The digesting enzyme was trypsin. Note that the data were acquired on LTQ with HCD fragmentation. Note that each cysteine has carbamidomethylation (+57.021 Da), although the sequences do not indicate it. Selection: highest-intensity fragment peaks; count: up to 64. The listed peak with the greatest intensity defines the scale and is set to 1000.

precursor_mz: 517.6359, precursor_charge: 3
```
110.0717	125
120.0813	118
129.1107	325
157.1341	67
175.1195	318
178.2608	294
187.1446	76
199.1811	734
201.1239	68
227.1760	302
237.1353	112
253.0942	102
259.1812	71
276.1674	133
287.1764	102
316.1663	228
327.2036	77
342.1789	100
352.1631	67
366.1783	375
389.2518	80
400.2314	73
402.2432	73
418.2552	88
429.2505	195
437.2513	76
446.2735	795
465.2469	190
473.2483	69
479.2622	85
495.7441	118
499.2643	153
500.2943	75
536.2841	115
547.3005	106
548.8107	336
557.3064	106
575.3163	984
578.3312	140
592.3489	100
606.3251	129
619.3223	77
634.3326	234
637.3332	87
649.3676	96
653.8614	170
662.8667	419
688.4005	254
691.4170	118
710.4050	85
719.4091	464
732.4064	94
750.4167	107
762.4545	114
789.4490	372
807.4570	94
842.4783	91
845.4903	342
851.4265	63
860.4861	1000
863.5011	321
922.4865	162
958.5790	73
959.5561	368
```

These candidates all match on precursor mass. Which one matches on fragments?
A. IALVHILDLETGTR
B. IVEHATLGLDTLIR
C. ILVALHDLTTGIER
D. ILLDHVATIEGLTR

Pick D, ILLDHVATIEGLTR.

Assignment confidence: 0.99
Annotation: 110.0717 is imm H, 175.1195 is y1, 199.1811 is a2, 227.1760 is b2, 237.1353 is int. HV, 253.0942 is int. DH, 276.1674 is y2, 352.1631 is int. DHV, 366.1783 is int. LDH, 389.2518 is y3, 429.2505 is y4-NH3, 446.2735 is y4, 465.2469 is int. LDHV, 479.2622 is int. LLDH, 548.8107 is y10(2+), 557.3064 is y5-H2O, 575.3163 is y5, 592.3489 is b5, 606.3251 is y11(2+), 653.8614 is y12-H2O(2+), 662.8667 is y12(2+), 688.4005 is y6, 691.4170 is b6, 710.4050 is y13-H2O(2+), 719.4091 is y13(2+), 762.4545 is b7, 789.4490 is y7, 842.4783 is y8-H2O, 845.4903 is b8-H2O, 860.4861 is y8, 863.5011 is b8, 958.5790 is b9-H2O, 959.5561 is y9